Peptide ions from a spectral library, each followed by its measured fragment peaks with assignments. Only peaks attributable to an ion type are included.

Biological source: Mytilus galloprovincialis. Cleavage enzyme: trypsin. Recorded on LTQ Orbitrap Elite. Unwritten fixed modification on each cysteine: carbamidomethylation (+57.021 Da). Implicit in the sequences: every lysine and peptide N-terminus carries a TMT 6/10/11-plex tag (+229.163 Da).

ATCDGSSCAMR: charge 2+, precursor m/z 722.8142
[
1) 104.052; 7 <immonium M>
2) 112.087; 7 <immonium R-NH3>
3) 133.043; 27 <immonium C(cam)>
4) 158.092; 20 <y1-NH3>
5) 175.119; 63 <y1>
6) 230.170; 66 <cleaved tag>
7) 273.213; 32 <a1>
8) 289.133; 13 <y2-NH3>
9) 301.208; 23 <b1>
10) 333.086; 9 <int CDG>
11) 360.170; 8 <y3-NH3>
12) 374.260; 9 <a2>
13) 402.257; 14 <b2>
14) 420.120; 7 <int CDGS>
15) 562.284; 13 <b3>
16) 677.310; 31 <b4>
17) 734.332; 27 <b5>
18) 768.312; 100 <y7>
19) 793.369; 8 <a6>
20) 821.367; 18 <b6>
21) 1144.417; 20 <y10>
]
ID confidence: 99%

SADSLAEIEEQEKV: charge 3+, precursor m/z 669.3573
[
1) 102.054; 26 <immonium E>
2) 230.168; 100 <cleaved tag>
3) 475.342; 24 <y2>
4) 503.264; 40 <b3>
5) 590.294; 65 <b4>
6) 604.385; 10 <y3>
7) 685.372; 17 <b5-H2O>
8) 703.379; 69 <b5>
9) 732.442; 18 <y4>
10) 774.415; 64 <b6>
11) 861.483; 17 <y5>
12) 875.462; 15 <a7>
13) 903.454; 46 <b7>
]
ID confidence: 99%